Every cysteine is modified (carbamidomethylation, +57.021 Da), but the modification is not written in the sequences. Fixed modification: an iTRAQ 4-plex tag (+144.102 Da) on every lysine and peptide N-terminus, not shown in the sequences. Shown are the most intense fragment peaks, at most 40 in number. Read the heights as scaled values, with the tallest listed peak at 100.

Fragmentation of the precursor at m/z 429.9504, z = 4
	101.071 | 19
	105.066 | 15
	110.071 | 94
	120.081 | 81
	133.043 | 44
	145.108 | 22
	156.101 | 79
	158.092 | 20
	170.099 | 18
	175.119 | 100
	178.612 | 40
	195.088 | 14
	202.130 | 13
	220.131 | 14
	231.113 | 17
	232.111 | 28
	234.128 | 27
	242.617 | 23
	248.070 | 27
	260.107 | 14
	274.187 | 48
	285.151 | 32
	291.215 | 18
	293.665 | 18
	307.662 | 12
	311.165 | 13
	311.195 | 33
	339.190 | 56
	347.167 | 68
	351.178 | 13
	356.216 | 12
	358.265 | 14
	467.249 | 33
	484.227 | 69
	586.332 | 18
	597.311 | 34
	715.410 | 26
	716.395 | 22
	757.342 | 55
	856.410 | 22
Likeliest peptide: GHQFSCVCLHGDR
Confidence: high
Precursor error: -1.0 ppm; Share of listed intensity explained: 71%; Taxon: Mus musculus; Observed mass: 1715.772 Da; Order not shown by the fragments: G11-D12
Annotation:
| m/z | ion |
|---|---|
| 101.071 | imm. Q |
| 110.071 | imm. H |
| 120.081 | imm. F |
| 133.043 | imm. C(cam) |
| 145.108 | whole tag |
| 158.092 | y1-NH3 |
| 170.099 | b2++ |
| 175.119 | y1 |
| 195.088 | internal-HG |
| 202.130 | b1 |
| 232.111 | internal-CV-CO |
| 234.128 | b3++ |
| 242.617 | y4++ |
| 248.070 | internal-SC |
| 260.107 | internal-CV |
| 307.662 | b4++ |
| 311.195 | a2 |
| 339.190 | b2 |
| 347.167 | y3 |
| 351.178 | b5++ |
| 467.249 | b3 |
| 484.227 | y4 |
| 597.311 | y5 |
| 757.342 | y6 |
| 856.410 | y7 |

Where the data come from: Sample origin: Mus musculus. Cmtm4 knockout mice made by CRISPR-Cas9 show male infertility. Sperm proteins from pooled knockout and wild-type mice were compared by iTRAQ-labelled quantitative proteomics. Experimental condition: material: sperm; itraq mix: Cmtm4 knockout and wild type. Proteins were subjected to digestion with trypsin. What were the spectra measured on? Q Exactive.